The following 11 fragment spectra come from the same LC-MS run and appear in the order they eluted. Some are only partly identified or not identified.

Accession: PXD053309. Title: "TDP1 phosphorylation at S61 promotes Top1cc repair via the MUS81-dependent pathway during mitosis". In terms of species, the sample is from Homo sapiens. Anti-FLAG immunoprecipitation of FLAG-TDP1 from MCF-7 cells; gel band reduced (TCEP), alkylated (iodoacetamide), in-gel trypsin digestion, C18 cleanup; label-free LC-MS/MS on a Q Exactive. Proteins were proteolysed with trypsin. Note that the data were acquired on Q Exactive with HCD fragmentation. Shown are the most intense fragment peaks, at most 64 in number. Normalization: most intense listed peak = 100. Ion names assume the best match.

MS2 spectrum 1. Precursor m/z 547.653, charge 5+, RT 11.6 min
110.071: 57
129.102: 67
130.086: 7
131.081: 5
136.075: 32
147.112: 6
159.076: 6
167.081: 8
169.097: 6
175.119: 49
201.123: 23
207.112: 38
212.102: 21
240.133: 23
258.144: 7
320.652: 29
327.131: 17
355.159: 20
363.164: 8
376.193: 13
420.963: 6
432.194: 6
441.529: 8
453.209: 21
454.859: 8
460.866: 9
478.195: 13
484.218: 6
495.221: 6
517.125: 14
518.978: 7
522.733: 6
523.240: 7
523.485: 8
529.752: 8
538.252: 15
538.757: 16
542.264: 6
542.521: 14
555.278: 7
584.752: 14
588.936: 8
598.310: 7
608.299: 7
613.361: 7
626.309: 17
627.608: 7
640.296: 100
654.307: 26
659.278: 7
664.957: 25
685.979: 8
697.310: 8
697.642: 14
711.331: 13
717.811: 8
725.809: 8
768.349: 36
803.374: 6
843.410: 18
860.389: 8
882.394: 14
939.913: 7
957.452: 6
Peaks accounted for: 175.119 y1 +R, 640.296 y5, 320.652 y5^2, 711.331 y6 +A, 768.349 y7 +G, 453.209 y8^2 +H, 803.374 y14^2, 882.394 y16^2 +GT, 939.913 y17^2 +D, 664.957 y18^3 +N, 697.310 y19^3 +P, 258.144 b2 +EK, 240.133 b2-H2O, 355.159 b3-H2O, 555.278 b5-H2O, 626.309 b6-H2O, 131.081 internal SA-CO, 159.076 internal SA, 169.097 internal AP, 201.123 internal IS, 212.102 internal PN, 327.131 internal PND, 110.071 immonium H, 697.642 y19^3 iso1
Hits:
#1 EKDISAPNDGTAQ(+0.98)RTENHGAPAC(+57.02)HR picked at isotope +1, leaning, 75%
#2 EKDISAPN(+0.98)DGTAQ(+0.98)RTENHGAPAC(+57.02)HR, doubtful, 10%
Either deamidation, or the instrument picked a heavier isotope.

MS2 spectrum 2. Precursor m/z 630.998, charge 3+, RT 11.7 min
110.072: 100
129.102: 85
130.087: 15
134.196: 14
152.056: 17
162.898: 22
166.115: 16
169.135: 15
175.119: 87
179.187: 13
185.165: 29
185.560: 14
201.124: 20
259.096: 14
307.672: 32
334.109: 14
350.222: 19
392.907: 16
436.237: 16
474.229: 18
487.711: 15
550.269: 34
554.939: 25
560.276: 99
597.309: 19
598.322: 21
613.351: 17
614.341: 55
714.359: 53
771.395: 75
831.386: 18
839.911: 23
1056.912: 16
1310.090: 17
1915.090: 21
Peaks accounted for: 175.119 y1 +R, 166.115 y2^2 +R, 614.341 y5 +PGQ(+0.98), 307.672 y5^2, 436.237 y7^2 +KE, 714.359 y12^2, 771.395 y13^2 +N, 839.911 y14^2 +H, 350.222 b3 +VLH, 597.309 y5-NH3, 185.165 a2, 110.072 immonium H
Hits:
#1 VLHNAQEVEKEPGQ(+0.98)RR, fairly confident, 85%

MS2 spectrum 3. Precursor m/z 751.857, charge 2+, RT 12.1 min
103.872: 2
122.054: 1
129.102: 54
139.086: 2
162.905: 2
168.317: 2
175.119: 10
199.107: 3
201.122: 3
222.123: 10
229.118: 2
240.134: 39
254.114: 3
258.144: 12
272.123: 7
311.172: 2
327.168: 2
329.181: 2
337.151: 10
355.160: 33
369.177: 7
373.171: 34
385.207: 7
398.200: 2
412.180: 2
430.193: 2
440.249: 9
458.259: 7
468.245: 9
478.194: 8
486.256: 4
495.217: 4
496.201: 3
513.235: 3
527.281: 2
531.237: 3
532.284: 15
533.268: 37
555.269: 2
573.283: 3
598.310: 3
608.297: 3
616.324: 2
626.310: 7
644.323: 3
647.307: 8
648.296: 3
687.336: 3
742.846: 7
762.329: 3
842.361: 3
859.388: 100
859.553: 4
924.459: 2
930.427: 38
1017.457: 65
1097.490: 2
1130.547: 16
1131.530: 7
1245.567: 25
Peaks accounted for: 175.119 y1 +R, 533.268 y5, 648.296 y6 +D, 762.329 y7 +N, 859.388 y8 +P, 430.193 y8^2, 930.427 y9 +A, 1017.457 y10 +S, 1130.547 y11 +I, 1245.567 y12 +D, 687.336 y13^2 +K, 258.144 b2 +EK, 373.171 b3 +D, 486.256 b4 +I, 573.283 b5 +S, 644.323 b6 +A, 842.361 y8-NH3, 240.134 b2-H2O, 355.160 b3-H2O, 468.245 b4-H2O, 626.310 b6-H2O, 458.259 a4, 742.846 prec-H2O^2, 201.122 internal IS, 229.118 internal DI
Hits:
#1 EKDISAPNDGTAQ(+0.98)R, leaning, 70%
#2 EKDISAPN(+0.98)DGTAQR, doubtful, 20%
These differ only in where the modification sits.

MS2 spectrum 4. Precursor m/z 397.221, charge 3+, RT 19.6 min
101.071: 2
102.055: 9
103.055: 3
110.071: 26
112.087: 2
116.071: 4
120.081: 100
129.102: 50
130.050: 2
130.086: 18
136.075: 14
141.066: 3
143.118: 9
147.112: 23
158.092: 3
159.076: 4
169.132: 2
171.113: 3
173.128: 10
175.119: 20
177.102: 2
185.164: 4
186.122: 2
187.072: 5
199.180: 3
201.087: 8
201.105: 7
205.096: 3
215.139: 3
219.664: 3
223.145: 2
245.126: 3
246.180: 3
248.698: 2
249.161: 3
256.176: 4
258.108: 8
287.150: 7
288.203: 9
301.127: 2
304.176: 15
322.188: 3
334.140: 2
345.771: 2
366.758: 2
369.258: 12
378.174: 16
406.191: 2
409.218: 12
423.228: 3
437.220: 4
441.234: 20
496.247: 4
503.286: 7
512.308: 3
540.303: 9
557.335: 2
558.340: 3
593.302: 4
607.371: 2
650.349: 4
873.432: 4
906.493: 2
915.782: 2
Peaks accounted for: 147.112 y1 +K, 246.180 y2 +V, 503.286 y5 +GQ(+0.98)A, 650.349 y6 +F, 304.176 b2 +FR, 441.234 b3 +H, 540.303 b4 +V, 873.432 b7 +FGQ(+0.98), 437.220 b7^2, 129.102 y1-H2O, 130.086 y1-NH3, 287.150 b2-NH3, 423.228 b3-H2O, 512.308 a4, 143.118 internal AV-CO, 159.076 internal GQ(+0.98)-CO, 171.113 internal AV, 177.102 internal FG-CO, 187.072 internal GQ(+0.98), 201.087 internal Q(+0.98)A, 205.096 internal FG, 258.108 internal GQ(+0.98)A, 334.140 internal FGQ(+0.98), 110.071 immonium H, 112.087 immonium R-NH3, 120.081 immonium F
Hits:
#1 FRHVFGQ(+0.98)AVK, confident, 98%

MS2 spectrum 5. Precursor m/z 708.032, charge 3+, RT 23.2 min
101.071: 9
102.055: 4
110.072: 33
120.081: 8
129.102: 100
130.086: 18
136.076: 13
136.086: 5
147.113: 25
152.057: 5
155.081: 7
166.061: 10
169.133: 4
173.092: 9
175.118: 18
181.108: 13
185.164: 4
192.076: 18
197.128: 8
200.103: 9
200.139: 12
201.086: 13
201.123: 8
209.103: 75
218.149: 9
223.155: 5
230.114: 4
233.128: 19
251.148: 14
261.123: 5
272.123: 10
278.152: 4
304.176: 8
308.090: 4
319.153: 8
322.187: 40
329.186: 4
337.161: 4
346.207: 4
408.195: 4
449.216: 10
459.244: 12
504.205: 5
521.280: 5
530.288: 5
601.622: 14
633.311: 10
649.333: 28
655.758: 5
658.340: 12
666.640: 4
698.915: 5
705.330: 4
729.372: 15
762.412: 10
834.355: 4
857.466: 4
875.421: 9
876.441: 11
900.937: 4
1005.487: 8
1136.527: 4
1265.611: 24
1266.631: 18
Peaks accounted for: 147.113 y1 +K, 218.149 y2 +A, 346.207 y3 +Q, 449.216 y4 +C, 649.333 y6 +SL, 762.412 y7 +I, 1005.487 y9 +EN, 1265.611 y11 +PY, 633.311 y11^2, 209.103 b2 +AH, 322.187 b3 +L, 459.244 b4 +H, 530.288 b5 +A, 658.340 b6 +Q, 729.372 b7 +A, 857.466 b8 +K, 129.102 y1-H2O, 130.086 y1-NH3, 200.139 y2-H2O, 201.123 y2-NH3, 329.186 y3-NH3, 304.176 b3-H2O, 181.108 a2, 200.103 internal AQ, 223.155 internal HL-CO, 233.128 internal PY-CO, 251.148 internal HL, 261.123 internal PY, 337.161 internal HAQ, 408.195 internal HAQA, 504.205 internal PYEN, 101.071 immonium Q, 102.055 immonium E, 110.072 immonium H, 136.076 immonium Y
Hits:
#1 AHLHAQAKPYENISLCQAK, confident, 99%

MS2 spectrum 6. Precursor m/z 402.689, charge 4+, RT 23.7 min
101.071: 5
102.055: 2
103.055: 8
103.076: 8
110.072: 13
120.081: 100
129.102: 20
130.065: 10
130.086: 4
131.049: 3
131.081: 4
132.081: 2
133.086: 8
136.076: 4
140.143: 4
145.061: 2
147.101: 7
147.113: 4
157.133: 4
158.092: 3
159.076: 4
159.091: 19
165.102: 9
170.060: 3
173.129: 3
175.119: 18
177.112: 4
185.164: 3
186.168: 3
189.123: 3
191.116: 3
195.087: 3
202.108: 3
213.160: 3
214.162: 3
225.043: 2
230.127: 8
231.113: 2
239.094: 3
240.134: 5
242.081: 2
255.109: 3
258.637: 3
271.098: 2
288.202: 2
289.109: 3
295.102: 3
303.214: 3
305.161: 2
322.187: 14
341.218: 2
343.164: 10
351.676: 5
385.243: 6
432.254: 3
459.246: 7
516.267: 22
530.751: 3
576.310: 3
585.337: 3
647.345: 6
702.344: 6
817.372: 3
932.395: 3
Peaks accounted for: 175.119 y1 +R, 322.187 y2 +F, 459.246 y3 +H, 230.127 y3^2, 516.267 y4 +G, 258.637 y4^2, 702.344 y5 +W, 351.676 y5^2, 817.372 y6 +N(+0.98), 932.395 y7 +D, 530.751 y8^2 +K, 158.092 y1-NH3, 343.164 y5-NH3^2, 305.161 a3, 145.061 internal GS, 195.087 internal GH, 101.071 immonium Q, 110.072 immonium H, 120.081 immonium F, 159.091 immonium W
Hits:
#1 FQGSQKDN(+0.98)WGHFR, confident, 98%

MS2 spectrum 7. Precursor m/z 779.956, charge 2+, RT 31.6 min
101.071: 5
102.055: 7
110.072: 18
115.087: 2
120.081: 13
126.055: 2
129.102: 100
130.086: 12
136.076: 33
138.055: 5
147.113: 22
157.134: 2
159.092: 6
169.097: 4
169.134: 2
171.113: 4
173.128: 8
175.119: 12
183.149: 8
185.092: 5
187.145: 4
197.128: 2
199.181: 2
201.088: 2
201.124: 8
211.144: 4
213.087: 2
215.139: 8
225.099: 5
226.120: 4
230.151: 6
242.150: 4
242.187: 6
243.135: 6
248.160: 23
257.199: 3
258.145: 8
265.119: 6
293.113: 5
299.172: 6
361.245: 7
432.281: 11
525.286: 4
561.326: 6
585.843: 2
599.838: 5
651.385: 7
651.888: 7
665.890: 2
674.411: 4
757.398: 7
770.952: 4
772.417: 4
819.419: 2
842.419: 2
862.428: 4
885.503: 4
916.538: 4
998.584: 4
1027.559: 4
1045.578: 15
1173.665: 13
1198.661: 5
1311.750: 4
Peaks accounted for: 147.113 y1 +K, 248.160 y2 +T, 361.245 y3 +L, 432.281 y4 +A, 561.326 y5 +E, 674.411 y6 +L, 916.538 y8 +EL, 1045.578 y9 +Q(+0.98), 1173.665 y10 +K, 651.385 y11^2 +K, 258.145 b3 +SGL, 772.417 b7, 885.503 b8 +L, 998.584 b9 +L, 1198.661 b11 +EA, 599.838 b11^2, 1311.750 b12 +L, 129.102 y1-H2O, 130.086 y1-NH3, 1027.559 y9-H2O, 230.151 a3, 770.952 prec-H2O^2, 102.055 immonium E, 651.888 y11^2 iso1
Hits:
#1 SGLKKQ(+0.98)ELLEALTK, confident, 99%

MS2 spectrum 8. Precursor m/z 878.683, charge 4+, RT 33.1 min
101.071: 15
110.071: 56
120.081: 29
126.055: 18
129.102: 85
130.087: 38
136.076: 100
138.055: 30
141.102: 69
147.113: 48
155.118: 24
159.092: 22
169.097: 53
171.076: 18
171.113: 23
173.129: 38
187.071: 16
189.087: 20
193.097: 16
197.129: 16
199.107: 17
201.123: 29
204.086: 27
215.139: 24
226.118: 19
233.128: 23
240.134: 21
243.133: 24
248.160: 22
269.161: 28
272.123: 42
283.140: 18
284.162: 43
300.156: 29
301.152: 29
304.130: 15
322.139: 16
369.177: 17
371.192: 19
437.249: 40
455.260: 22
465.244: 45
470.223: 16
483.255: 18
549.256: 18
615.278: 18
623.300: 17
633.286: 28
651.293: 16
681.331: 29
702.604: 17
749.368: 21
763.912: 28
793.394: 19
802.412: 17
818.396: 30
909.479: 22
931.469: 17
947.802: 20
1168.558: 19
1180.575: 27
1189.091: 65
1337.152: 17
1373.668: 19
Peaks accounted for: 147.113 y1 +K, 681.331 y5, 818.396 y6 +H, 931.469 y7 +L, 1189.091 y19^2, 189.087 b2 +TS, 651.293 b6, 129.102 y1-H2O, 130.087 y1-NH3, 1180.575 y19-NH3^2, 1337.152 y23-H2O^2, 171.076 b2-H2O, 284.162 b3-H2O, 470.223 b5-H2O, 633.286 b6-H2O, 623.300 a6, 226.118 internal PAG, 283.140 internal PAGG, 300.156 internal LEG, 301.152 internal QTA, 483.255 internal PAGGSL, 101.071 immonium Q, 110.071 immonium H, 120.081 immonium F, 136.076 immonium Y, 159.092 immonium W
Hits:
#1 TSLEGYPAGGSLPYSIQTAEKQNWLHSYFHK picked at isotope +2, tentative, 60%

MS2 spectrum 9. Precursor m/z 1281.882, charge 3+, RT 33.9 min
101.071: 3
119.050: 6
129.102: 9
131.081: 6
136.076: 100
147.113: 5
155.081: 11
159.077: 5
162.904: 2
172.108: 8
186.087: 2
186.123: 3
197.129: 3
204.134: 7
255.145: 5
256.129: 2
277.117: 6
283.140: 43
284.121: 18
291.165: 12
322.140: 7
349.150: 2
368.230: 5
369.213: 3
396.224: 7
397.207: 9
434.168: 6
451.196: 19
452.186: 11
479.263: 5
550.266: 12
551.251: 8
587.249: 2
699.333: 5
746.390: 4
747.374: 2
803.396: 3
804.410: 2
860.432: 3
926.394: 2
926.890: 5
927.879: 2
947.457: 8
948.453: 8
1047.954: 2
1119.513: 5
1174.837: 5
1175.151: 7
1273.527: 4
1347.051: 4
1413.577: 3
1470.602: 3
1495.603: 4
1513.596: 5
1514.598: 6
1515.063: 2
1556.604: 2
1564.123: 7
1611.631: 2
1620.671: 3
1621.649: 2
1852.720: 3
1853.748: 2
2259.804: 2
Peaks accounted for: 147.113 y1 +K, 204.134 y2 +G, 291.165 y3 +S, 451.196 y4 +C(+57.02), 550.266 y5 +V, 746.390 y7 +PV, 803.396 y8 +G, 860.432 y9 +G, 947.457 y10 +S, 1119.513 y12 +GD, 1495.603 y15 +SC(+57.02)Q(+0.98), 926.890 y19^2, 1047.954 y21^2 +LE, 1273.527 y25^2, 1347.051 y26^2 +F, 1513.596 y29^2 +SN(+0.98)M, 1564.123 y30^2 +T, 1620.671 y31^2 +I, 1174.837 y34^3 +PGQ, 159.077 b2 +SA, 322.140 b3 +Y, 129.102 y1-H2O, 186.123 y2-H2O, 434.168 y4-NH3, 551.251 y12-H2O^2, 587.249 b6-NH3, 699.333 b7-H2O, 131.081 a2, 155.081 internal PG, 186.087 internal GQ, 197.129 internal PV, 283.140 internal PGQ, 396.224 internal PGQI, 101.071 immonium Q, 136.076 immonium Y, 948.453 y10 iso1
Hits:
#1 SAYPGQITSN(+0.98)MFC(+57.02)AGYLEGGKDSC(+57.02)Q(+0.98)GDSGGPVVC(+57.02)SGK, fairly confident, 90%

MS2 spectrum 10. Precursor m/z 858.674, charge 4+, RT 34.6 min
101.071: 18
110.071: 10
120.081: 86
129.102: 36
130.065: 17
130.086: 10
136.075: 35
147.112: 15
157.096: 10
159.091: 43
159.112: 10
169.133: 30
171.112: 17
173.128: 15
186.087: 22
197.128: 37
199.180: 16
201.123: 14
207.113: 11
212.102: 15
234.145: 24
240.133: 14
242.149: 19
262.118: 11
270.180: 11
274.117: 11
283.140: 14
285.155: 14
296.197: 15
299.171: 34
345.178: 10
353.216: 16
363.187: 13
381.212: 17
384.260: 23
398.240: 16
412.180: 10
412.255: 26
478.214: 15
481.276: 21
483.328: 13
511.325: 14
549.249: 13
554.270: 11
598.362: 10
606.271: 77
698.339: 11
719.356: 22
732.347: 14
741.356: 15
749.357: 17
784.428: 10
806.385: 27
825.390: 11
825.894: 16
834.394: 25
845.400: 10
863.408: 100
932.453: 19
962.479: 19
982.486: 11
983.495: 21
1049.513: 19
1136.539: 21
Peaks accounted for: 147.112 y1 +K, 234.145 y2 +S, 363.187 y3 +E, 478.214 y4 +D, 549.249 y5 +A, 606.271 y6 +G, 719.356 y7 +L, 806.385 y8 +S, 863.408 y9 +G, 962.479 y10 +V, 1049.513 y11 +S, 1136.539 y12 +S, 983.495 b9, 741.356 b14^2, 834.394 b15^2 +W, 932.453 b17^2 +PV, 129.102 y1-H2O, 130.086 y1-NH3, 345.178 y3-H2O, 845.400 y9-H2O, 169.133 b3-H2O^2, 732.347 b14-H2O^2, 825.390 b15-H2O^2, 199.180 a2, 157.096 internal VG, 171.112 internal LG, 173.128 internal SL-CO, 186.087 internal NA, 197.128 internal PV, 201.123 internal SL, 212.102 internal PN, 242.149 internal LGA, 274.117 internal SW, 283.140 internal PNA, 285.155 internal VGQ, 296.197 internal PVV, 353.216 internal PVVG, 412.180 internal PNAE, 481.276 internal PVVGQ, 101.071 immonium Q, 110.071 immonium H, 120.081 immonium F, 159.091 immonium W, 825.894 b15-H2O^2 iso1
Hits:
#1 LLKDHASSMPNAESWPVVGQFSSVGSLGADESK picked at isotope +1, confident, 99%

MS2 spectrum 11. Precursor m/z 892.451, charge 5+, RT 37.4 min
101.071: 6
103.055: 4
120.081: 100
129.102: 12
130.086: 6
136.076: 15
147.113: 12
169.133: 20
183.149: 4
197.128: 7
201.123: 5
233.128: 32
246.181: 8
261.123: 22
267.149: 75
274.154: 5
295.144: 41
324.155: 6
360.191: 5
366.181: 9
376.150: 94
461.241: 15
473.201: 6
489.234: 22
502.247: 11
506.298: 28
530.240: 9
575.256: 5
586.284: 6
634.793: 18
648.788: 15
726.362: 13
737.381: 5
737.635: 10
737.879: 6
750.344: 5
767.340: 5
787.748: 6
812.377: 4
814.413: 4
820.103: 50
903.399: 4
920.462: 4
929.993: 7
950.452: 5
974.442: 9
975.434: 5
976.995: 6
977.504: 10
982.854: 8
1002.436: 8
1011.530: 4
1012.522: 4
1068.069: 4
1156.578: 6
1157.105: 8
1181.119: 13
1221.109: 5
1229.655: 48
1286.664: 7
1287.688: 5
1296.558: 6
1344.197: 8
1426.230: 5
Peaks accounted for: 147.113 y1 +K, 246.181 y2 +V, 506.298 y4 +PY, 929.993 y15^2, 1011.530 y16^2 +Y, 1068.069 y17^2 +L, 1181.119 y19^2 +PE, 787.748 y19^3, 1229.655 y20^2 +P, 820.103 y20^3, 982.854 y24^3, 295.144 b2 +FF, 366.181 b3 +A, 767.340 b7, 129.102 y1-H2O, 130.086 y1-NH3, 1296.558 b12-H2O, 267.149 a2, 169.133 internal PV-CO, 197.128 internal PV, 233.128 internal PY-CO, 261.123 internal PY, 324.155 internal PPE, 360.191 internal VPY, 376.150 internal PYD, 489.234 internal PYDL, 586.284 internal PYDLP, 101.071 immonium Q, 120.081 immonium F, 136.076 immonium Y
Hits:
#1 FFAGSQEPMATFPVPYDLPPELYGSKDRPWIWNIPYVK picked at isotope +2, fairly confident, 90%